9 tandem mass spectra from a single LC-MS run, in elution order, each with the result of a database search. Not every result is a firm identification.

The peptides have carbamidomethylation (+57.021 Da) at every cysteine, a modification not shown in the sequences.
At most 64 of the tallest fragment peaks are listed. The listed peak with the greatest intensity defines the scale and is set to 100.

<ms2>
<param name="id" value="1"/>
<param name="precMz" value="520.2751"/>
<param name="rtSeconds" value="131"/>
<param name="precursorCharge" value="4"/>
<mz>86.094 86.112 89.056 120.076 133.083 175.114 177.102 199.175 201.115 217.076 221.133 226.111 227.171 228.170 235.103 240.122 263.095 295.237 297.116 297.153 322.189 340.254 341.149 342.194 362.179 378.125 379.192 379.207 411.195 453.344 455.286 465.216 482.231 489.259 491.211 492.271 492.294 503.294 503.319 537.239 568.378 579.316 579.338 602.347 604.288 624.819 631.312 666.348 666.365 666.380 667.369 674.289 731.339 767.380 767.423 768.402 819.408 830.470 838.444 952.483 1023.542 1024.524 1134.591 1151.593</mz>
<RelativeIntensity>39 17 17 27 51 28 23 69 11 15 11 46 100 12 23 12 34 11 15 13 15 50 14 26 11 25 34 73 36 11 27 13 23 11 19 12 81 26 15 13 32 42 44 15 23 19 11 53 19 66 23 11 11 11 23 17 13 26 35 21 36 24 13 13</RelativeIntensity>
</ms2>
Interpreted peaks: 86.09 -> Imm-L/I, 227.17 -> b2, 322.19 -> y2, 340.25 -> b3, 341.15 -> int DPQ, 362.18 -> y3-NH3, 379.21 -> y3, 453.34 -> b4, 455.29 -> int LLID, 491.21 -> int IDFD, 492.29 -> y4, 568.38 -> b5, 579.32 -> y5, 624.82 -> y12 2+, 666.37 -> y6, 830.47 -> b7, 838.44 -> y8, 952.48 -> y9, 1151.59 -> y11
Peptide call: ILLIDFDPQANATSSLGFR
Confidence in the match: confident, 99%
Theoretical neutral mass: 2077.0844 Da
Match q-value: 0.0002

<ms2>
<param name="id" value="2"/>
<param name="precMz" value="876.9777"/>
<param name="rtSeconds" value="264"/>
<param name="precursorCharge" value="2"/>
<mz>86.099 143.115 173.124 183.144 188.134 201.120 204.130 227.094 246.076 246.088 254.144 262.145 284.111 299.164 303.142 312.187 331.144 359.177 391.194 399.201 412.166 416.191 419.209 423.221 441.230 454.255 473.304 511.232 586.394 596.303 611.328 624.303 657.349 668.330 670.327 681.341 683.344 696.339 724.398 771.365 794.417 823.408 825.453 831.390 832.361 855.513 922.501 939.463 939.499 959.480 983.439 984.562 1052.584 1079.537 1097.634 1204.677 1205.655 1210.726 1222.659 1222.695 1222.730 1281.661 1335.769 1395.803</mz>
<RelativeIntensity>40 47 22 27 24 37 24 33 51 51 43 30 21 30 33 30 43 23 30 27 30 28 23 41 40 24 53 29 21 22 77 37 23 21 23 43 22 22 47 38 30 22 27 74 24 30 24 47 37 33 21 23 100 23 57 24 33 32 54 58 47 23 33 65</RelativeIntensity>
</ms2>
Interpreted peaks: 86.10 -> Imm-L/I, 246.09 -> b2, 359.18 -> b3, 416.19 -> b4, 473.30 -> y5, 586.39 -> y6, 657.35 -> b6
Peptide call: MNIGQILEMHLGLVGK
Confidence in the match: probable, 90%
Theoretical neutral mass: 1751.9426 Da
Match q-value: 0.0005

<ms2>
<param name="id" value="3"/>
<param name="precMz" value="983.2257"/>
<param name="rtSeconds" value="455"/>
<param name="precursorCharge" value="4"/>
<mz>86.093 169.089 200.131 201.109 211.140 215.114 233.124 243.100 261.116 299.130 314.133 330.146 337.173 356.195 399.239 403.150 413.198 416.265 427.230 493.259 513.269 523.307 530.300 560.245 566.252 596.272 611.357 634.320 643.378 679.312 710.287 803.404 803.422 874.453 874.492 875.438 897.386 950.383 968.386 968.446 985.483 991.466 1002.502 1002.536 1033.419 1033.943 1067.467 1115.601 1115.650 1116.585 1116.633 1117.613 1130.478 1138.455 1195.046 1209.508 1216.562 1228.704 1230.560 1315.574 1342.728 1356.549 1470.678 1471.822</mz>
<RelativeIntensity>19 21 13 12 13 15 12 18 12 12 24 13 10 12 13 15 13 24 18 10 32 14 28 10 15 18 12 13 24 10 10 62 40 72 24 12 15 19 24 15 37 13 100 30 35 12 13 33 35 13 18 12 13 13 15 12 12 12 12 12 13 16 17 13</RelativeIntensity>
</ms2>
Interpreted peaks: 356.20 -> int QNI, 399.24 -> y4-NH3, 403.15 -> int TGED, 416.27 -> y4, 427.23 -> int LAQN, 513.27 -> y5-NH3, 530.30 -> y5, 566.25 -> b5, 596.27 -> int PYSFT, 643.38 -> y6, 803.42 -> y7, 874.45 -> y8, 950.38 -> b9-H2O, 968.39 -> b9, 985.48 -> y9-NH3, 1002.50 -> y9, 1033.42 -> b18 2+, 1067.47 -> b10, 1115.60 -> y10, 1195.05 -> b21 2+, 1209.51 -> b11-H2O, 1228.70 -> y11, 1230.56 -> b22 2+, 1342.73 -> y12, 1356.55 -> b12
Peptide call: APYSFTGEDVCEIQCHGNPLLAQNILQACLNLGAR
Confidence in the match: probable, 90%
Theoretical neutral mass: 3928.8659 Da
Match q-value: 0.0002

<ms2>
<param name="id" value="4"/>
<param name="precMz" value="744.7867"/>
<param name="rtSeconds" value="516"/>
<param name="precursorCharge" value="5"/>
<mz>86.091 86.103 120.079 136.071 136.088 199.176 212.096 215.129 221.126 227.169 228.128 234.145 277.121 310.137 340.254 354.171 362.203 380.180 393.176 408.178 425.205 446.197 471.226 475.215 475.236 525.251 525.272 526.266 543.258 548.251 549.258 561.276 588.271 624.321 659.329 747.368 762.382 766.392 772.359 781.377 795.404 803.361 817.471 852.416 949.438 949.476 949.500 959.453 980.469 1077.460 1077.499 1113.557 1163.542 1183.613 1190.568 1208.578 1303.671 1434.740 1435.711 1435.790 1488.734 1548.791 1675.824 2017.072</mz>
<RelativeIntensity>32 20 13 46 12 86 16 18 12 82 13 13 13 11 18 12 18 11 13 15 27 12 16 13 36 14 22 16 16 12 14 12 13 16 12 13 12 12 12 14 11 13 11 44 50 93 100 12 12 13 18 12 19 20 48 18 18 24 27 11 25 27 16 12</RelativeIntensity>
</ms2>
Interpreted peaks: 234.15 -> y2, 340.25 -> b3, 362.20 -> y4, 393.18 -> int AGTY, 475.24 -> y10 2+, 525.27 -> y5, 548.25 -> y11-NH3 2+, 795.40 -> y8, 852.42 -> y9, 949.48 -> y10, 1434.74 -> b13, 1548.79 -> b30 2+
Peptide call: LILPSMIEHNQGTIINLGSIAGTYAYPGGNVYGASK
Confidence in the match: probable, 90%
Theoretical neutral mass: 3718.9029 Da
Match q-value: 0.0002

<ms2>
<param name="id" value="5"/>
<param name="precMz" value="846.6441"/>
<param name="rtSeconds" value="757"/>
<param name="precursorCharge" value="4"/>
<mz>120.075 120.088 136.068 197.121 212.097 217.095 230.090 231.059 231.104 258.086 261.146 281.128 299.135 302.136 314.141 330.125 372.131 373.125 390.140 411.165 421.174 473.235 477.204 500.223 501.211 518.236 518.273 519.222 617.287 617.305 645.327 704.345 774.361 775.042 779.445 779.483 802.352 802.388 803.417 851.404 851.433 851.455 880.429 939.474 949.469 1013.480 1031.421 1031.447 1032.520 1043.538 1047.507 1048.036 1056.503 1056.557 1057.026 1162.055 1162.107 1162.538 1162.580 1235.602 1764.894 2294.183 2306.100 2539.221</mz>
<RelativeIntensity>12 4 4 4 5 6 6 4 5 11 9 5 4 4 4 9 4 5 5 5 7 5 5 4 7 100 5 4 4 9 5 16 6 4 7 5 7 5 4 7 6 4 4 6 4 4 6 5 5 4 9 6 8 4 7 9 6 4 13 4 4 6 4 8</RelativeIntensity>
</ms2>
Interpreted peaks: 372.13 -> int M(+15.99)SH, 421.17 -> int VSM(+15.99)S, 500.22 -> y4-H2O, 501.21 -> y4-NH3, 518.24 -> y4, 704.35 -> y6, 803.42 -> y7, 1047.51 -> y9
Peptide call: RTEIQESYESIDTEDLIANEPM(+15.99)VVSM(+15.99)SHK
Confidence in the match: possible, 60%

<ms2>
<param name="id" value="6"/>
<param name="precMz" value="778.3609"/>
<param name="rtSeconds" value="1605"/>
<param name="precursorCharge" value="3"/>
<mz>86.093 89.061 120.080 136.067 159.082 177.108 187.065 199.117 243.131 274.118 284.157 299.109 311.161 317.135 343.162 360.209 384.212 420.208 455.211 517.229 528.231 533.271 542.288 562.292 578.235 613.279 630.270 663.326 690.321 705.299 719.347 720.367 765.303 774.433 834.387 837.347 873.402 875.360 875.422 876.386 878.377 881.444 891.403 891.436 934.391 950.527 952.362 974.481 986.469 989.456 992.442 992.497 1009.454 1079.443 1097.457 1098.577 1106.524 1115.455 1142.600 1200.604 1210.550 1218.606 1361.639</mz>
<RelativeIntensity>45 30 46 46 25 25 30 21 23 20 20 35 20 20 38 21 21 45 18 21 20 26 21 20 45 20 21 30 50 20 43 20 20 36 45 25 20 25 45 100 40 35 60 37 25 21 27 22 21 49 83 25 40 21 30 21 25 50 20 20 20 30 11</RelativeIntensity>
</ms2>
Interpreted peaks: 120.08 -> Imm-F, 420.21 -> y4, 719.35 -> y7, 834.39 -> y8, 873.40 -> y9-H2O, 891.40 -> y9, 934.39 -> b8-H2O, 992.44 -> y10, 1097.46 -> b9-H2O, 1115.46 -> b9, 1200.60 -> y12-H2O, 1218.61 -> y12
Peptide call: TPFMSDWSYLITGDGEIGSEK
Confidence in the match: probable, 90%
Theoretical neutral mass: 2332.0569 Da
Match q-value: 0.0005

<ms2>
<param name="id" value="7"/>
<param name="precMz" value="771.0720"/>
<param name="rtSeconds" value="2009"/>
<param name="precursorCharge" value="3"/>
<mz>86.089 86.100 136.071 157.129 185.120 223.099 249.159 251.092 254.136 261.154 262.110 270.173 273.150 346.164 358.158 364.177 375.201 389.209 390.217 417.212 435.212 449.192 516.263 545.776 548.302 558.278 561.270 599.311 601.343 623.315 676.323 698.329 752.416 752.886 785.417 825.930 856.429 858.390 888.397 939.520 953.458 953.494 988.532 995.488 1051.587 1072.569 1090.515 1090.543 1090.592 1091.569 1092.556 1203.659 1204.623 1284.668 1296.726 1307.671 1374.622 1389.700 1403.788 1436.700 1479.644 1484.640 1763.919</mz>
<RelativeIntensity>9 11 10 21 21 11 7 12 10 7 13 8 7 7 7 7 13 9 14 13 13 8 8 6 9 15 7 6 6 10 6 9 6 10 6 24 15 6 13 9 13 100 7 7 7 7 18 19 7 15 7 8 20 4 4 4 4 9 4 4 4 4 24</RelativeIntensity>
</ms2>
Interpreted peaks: 375.20 -> int LFN, 417.21 -> b4-H2O, 545.78 -> y9 2+, 548.30 -> b5, 856.43 -> y7, 953.49 -> y8, 1090.54 -> y9, 1090.59 -> b9-H2O, 1091.57 -> b9-NH3, 1203.66 -> b10-H2O, 1204.62 -> b10-NH3, 1389.70 -> y11, 1763.92 -> y14
Peptide call: ALSYLLFNWIHPAYGYNIR
Confidence in the match: probable, 90%
Theoretical neutral mass: 2310.1950 Da
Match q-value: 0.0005

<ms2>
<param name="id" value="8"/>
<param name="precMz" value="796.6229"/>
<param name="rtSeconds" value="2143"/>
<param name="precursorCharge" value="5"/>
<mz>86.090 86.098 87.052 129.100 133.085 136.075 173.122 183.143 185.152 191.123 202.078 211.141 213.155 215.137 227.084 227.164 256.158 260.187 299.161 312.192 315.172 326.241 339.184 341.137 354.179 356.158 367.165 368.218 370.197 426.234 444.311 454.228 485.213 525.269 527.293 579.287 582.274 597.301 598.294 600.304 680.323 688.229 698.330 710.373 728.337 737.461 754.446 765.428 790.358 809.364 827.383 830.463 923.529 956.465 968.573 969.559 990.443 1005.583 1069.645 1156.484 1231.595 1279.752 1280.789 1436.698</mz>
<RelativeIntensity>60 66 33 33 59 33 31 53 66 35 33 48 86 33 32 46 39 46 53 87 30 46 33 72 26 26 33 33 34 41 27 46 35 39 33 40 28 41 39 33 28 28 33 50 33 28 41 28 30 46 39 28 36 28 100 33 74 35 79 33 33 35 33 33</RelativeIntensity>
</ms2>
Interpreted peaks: 86.10 -> Imm-L/I, 129.10 -> y1-H2O, 136.08 -> Imm-Y, 213.16 -> b2, 326.24 -> b3, 444.31 -> y4, 754.45 -> b7, 968.57 -> y9, 1005.58 -> b10-H2O, 1069.65 -> y10, 1279.75 -> y12
Peptide call: VILINSNPATVMTDPEFSHQTYIQPITPENIAAIIK
Confidence in the match: possible, 60%

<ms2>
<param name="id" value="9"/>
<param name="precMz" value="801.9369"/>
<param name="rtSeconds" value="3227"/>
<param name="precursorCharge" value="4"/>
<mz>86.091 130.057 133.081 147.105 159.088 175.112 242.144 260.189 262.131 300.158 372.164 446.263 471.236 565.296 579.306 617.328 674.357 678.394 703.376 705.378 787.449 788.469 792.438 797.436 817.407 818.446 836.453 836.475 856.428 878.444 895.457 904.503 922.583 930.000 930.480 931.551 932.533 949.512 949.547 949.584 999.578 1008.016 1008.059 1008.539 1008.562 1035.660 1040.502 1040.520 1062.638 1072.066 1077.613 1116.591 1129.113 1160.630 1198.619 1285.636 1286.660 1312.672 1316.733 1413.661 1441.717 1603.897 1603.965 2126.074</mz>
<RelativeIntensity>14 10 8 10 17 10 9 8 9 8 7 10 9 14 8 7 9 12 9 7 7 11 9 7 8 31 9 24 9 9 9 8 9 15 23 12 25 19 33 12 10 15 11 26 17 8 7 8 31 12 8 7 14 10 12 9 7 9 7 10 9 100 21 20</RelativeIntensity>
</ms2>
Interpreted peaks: 678.39 -> b7, 703.38 -> y5, 797.44 -> precursor-H2O 4+, 817.41 -> y6, 818.45 -> b9-H2O, 836.45 -> b9, 930.00 -> y14 2+, 931.55 -> b10-H2O, 949.55 -> b10, 1008.02 -> y16 2+, 1062.64 -> b11, 1072.07 -> y17 2+, 1116.59 -> y8, 1129.11 -> b21-H2O 2+, 2126.07 -> y17-NH3
Peptide call: LGSGLHLGTLLQGVFVRPNEWLNEQWIK
Confidence in the match: probable, 90%
Theoretical neutral mass: 3203.7244 Da
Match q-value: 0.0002

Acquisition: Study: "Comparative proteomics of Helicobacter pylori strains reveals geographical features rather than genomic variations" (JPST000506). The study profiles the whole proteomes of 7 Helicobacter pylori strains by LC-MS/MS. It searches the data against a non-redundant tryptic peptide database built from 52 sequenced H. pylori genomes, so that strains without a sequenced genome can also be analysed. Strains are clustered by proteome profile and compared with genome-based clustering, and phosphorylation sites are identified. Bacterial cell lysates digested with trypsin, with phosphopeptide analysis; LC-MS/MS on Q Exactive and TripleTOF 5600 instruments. Sample conditions: organism: Helicobacter pylori. Protease used: trypsin.